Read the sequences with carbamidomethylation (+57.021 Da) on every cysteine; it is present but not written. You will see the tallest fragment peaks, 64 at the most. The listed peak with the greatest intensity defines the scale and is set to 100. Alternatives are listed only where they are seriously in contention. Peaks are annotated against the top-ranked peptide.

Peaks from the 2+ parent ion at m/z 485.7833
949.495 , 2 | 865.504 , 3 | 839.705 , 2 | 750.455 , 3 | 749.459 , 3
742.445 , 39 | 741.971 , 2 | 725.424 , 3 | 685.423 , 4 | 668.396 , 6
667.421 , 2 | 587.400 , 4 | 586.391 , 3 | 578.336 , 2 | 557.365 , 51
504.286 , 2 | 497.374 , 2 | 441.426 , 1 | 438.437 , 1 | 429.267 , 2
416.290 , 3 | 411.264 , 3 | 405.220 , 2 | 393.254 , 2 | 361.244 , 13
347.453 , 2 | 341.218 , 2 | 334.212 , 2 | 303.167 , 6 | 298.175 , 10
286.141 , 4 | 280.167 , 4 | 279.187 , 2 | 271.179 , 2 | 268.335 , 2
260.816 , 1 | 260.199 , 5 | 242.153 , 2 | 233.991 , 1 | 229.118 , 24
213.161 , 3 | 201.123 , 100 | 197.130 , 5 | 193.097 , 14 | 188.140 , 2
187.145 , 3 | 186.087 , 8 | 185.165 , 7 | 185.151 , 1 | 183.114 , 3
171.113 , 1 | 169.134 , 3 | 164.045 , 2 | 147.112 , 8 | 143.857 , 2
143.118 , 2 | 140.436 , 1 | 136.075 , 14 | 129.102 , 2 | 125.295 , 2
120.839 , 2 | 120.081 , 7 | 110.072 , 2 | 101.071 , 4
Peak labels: y1+ +K = 147.112; y2+ +L = 260.199; y3+ +T = 361.244; y5+ +PV = 557.365; y5++ = 279.187; y6+ +Q = 685.423; y7+ +G = 742.445; b2+ +DL = 229.118; b3+ +G = 286.141; y1-H2O+ = 129.102; y6-NH3+ = 668.396; y6-H2O++ = 334.212; y7-NH3+ = 725.424; a2+ = 201.123; int. LG-CO = 143.118; int. PV-CO = 169.134; int. LG = 171.113; int. GQ = 186.087; int. PV = 197.130; int. PVT-H2O = 280.167; int. PVT = 298.175; imm(Q) = 101.071
First choice: DLGQPVTLK
Confidence: 99%
Not ruled out: n/a
Precursor error: +2.6 ppm
Cleavages seen: 6 of 8
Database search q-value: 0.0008
Taxon: Mus musculus

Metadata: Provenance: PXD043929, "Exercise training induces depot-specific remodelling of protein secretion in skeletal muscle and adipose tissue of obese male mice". The specimen is from Mus musculus. The study asks how exercise training changes the proteins secreted by skeletal muscle and adipose tissue in obese male mice. Explants of extensor digitorum longus and soleus muscle, visceral and subcutaneous fat from sedentary and exercise-trained obese mice were incubated in serum-free medium, and the conditioned medium was analysed by proteomics. Enzymatic digestion was performed using trypsin.